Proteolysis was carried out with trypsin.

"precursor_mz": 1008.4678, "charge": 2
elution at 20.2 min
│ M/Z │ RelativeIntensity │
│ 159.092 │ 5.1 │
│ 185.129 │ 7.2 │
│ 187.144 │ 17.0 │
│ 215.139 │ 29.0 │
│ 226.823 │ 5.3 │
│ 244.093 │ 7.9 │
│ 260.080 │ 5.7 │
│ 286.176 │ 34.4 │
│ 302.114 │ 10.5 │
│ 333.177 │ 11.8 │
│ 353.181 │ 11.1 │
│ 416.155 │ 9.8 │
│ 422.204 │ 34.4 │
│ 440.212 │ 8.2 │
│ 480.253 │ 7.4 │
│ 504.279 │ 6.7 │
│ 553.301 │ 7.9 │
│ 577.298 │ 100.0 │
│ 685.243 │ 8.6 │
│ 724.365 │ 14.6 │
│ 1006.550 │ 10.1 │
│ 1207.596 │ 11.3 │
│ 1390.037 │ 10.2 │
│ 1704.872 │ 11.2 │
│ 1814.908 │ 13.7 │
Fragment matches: 159.092 imm. W, 244.093 internal NE, 302.114 b2, 333.177 y2, 416.155 b3, 504.279 y8++, 577.298 y4, 724.365 y5
Peptide matches:
- DWNEFEMGAVLFPFE[+57.0215]K - doubtful, 35%
- something unlisted - leaning, 65%
Precursor neutral mass: 2014.921 Da